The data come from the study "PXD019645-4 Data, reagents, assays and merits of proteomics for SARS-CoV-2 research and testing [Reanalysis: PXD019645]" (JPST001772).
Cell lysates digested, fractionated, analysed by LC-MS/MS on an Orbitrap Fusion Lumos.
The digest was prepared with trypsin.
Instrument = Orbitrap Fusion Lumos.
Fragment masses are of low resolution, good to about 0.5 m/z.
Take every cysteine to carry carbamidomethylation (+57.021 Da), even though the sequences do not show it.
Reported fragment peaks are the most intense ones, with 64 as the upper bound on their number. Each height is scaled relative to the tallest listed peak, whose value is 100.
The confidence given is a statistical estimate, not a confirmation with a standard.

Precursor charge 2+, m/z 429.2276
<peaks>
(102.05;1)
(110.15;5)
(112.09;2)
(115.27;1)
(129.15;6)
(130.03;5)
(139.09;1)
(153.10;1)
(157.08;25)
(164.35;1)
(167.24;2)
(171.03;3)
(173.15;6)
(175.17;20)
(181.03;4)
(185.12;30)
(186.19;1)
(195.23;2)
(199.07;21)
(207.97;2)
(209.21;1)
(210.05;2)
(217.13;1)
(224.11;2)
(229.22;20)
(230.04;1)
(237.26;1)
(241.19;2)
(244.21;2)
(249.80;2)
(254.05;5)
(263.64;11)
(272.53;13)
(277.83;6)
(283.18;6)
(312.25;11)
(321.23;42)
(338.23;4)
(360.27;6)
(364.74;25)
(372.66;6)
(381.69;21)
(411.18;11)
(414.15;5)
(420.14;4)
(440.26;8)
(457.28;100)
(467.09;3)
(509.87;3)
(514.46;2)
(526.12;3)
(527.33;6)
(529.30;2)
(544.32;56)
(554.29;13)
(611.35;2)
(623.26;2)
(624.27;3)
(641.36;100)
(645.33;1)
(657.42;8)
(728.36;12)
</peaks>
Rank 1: [+42.0106]-SSPSPGKR
Est. probability: 99%
Lower-ranked matches: nothing close
Modifications: acetylation on the N-terminus | Elemental formula: C35H60N12O13 | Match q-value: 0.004 | Precursor neutral mass: 856.441 Da
Ion assignments: b1 = 130.03, y1-H2O = 157.08, y1 = 175.17, b2-H2O = 199.07, y4²⁺ = 229.22, y5-H2O²⁺ = 263.64, y5²⁺ = 272.53, y6-H2O²⁺ = 312.25, y6²⁺ = 321.23, y3 = 360.27, y7²⁺ = 364.74, y4-NH3 = 440.26, y4 = 457.28, y5 = 544.32, y6-NH3 = 624.27, y6 = 641.36, y7 = 728.36